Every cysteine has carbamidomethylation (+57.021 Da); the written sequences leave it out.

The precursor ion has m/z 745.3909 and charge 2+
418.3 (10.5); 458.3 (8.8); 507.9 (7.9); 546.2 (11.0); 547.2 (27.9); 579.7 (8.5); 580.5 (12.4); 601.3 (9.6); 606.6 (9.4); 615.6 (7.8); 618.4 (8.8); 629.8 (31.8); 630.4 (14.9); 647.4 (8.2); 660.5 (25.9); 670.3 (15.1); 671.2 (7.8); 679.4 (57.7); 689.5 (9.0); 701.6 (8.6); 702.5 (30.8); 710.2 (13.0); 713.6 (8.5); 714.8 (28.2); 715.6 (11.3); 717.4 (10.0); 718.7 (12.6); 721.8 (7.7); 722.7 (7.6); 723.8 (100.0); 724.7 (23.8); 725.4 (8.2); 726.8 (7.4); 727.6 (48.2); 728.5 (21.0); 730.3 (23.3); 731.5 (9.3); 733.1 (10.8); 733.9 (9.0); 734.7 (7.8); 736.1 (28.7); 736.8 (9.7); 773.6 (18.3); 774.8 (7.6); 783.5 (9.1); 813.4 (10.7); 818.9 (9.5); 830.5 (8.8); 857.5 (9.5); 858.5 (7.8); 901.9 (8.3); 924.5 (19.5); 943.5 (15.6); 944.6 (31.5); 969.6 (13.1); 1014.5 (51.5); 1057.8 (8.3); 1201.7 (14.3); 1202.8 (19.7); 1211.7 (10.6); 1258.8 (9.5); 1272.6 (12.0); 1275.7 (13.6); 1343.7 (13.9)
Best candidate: SSEEIK(carb)ILEEAAK
Certainty: 0.70
Also possible: (carb)-SSEEIKILEEAAK - 0.05
Localization is not certain.
Measured neutral mass: 1488.767 Da
Fragment annotation under the best match:
y4: 418.3
b5: 546.2
y5: 547.2
y6: 660.5
b6: 717.4
y7: 773.6
b7-NH3: 813.4
b7: 830.5
b8: 943.5
y8: 944.6
b10: 1201.7
b11: 1272.6
b12: 1343.7

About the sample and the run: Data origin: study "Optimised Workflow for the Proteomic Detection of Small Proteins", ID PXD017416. Derived from Bacillus subtilis subsp. subtilis str. 168. Sample details: strain: 168 trp+; material: cells; extract: Lys-C digest; method: LTQ Orbitrap Elite, CID. Method used for fragmentation: CID. The fragment scans are low resolution (about ±0.5 m/z).